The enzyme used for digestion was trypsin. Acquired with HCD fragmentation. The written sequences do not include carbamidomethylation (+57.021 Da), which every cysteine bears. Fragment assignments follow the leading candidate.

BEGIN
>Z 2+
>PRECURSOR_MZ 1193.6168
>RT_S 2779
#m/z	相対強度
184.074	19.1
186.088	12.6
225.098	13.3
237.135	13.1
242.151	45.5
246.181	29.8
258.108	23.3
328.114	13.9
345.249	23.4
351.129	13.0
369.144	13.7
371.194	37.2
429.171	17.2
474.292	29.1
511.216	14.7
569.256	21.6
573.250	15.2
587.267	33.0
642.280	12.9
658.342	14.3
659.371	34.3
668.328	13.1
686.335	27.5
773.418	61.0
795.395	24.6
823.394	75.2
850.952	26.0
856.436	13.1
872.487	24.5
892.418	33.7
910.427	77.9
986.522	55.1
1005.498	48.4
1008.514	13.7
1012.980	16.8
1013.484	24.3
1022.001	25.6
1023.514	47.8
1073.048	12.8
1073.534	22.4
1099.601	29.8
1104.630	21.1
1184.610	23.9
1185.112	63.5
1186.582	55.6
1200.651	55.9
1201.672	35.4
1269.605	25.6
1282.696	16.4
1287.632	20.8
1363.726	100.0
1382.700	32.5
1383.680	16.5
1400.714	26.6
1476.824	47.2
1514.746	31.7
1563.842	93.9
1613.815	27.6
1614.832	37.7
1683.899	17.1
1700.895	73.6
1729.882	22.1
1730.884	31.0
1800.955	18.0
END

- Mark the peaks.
  y2: 246.181
y3: 345.249
y4: 474.292
y6: 659.371
y7: 773.418
y8: 872.487
y9: 986.522
y10: 1099.601
y11: 1200.651
y12: 1363.726
y13: 1476.824
y14: 1563.842
y15: 1700.895
y15++: 850.952
y18++: 1008.514
y19++: 1073.048
b2: 242.151
b3: 371.194
b5: 587.267
b6: 686.335
b7: 823.394
b8: 910.427
b9: 1023.514
b10: 1186.582
b11: 1287.632
b12: 1400.714
b13: 1514.746
b14: 1613.815
b5-H2O: 569.256
b6-H2O: 668.328
b8-H2O: 892.418
b9-H2O: 1005.498
b11-H2O: 1269.605
b12-H2O: 1382.700
b12-NH3: 1383.680
b18-NH3++: 1012.980
a6: 658.342
a7: 795.395
precursor-H2O++: 1184.610
precursor-NH3++: 1185.112
GQ internal: 186.088
HS internal: 225.098
VH internal: 237.135
QE internal: 258.108
NGQE internal: 429.171
b18-NH3++ iso1: 1013.484

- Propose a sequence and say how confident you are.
  LQESEVHSIYTLNVNGQEVVK [99%]

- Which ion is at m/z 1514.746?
  Peak m/z 1514.746 -> b13: the first 13 residues (LQESEVHSIYTLN), charge 1+.